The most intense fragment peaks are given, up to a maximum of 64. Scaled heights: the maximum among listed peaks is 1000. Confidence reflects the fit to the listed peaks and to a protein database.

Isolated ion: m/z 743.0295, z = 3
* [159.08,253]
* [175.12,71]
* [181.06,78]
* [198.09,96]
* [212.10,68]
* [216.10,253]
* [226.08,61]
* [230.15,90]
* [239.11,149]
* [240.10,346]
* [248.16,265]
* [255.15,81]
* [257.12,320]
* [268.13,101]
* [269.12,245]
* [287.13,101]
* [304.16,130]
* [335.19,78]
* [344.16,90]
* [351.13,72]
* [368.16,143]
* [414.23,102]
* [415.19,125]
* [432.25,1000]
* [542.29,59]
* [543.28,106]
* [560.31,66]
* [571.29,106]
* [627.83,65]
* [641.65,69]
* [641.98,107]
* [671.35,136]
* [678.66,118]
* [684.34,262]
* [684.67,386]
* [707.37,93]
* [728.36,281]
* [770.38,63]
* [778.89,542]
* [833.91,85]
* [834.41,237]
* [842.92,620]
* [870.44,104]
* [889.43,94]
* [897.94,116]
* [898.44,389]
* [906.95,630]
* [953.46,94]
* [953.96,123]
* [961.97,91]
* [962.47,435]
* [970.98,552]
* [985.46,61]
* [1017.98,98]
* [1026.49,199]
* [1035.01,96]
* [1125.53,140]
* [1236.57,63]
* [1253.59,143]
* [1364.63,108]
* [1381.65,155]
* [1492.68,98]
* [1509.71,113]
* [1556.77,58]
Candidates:
1) ASQQQQTNSIRN[+0.9840]YFQPSTK: secure, 99%
PTMs: deamidation on N12
Mass error: +0.1 ppm
Explained intensity: 64%
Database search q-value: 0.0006
Source protein: Nibrin (NBN, O60934)
Position in protein: 446-464
Species: Homo sapiens
Residues the ladder does not order: A1-S2, T18-K19
Peak identities: 159.08 [b2], 198.09 [internal-SQ-H2O], 216.10 [internal-SQ], 230.15 [y2-H2O], 248.16 [y2], 257.12 [internal-QQ], 269.12 [b3-H2O], 287.13 [b3], 335.19 [y3], 344.16 [internal-SQQ], 414.23 [y4-H2O], 415.19 [b4], 432.25 [y4], 542.29 [y5-H2O], 560.31 [y5], 571.29 [y9(2+)], 627.83 [y10(2+)], 671.35 [y11(2+)], 707.37 [y6], 728.36 [y12(2+)], 770.38 [y13-NH3(2+)], 778.89 [y13(2+)], 833.91 [y14-H2O(2+)], 842.92 [y14(2+)], 870.44 [y7], 897.94 [y15-H2O(2+)], 906.95 [y15(2+)], 961.97 [y16-H2O(2+)], 962.47 [y16-NH3(2+)], 970.98 [y16(2+)], 985.46 [y8], 1026.49 [y17-NH3(2+)], 1035.01 [y17(2+)], 1556.77 [y13]

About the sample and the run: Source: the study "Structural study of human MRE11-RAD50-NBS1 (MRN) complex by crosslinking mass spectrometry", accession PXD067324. The analysed material came from Homo sapiens. Conditions of this sample: material: purified recombinant MRN complex with ATM and DNA; strain: Expi293F (expression host); treatment: BS3 crosslinking with 80 bp dsDNA, ATP and ATM; extract: in-gel trypsin digest. The digest was prepared with trypsin. Source instrument: Orbitrap Exploris 480. Fragment peaks have been charge-reduced to 1+ wherever their charge could be determined.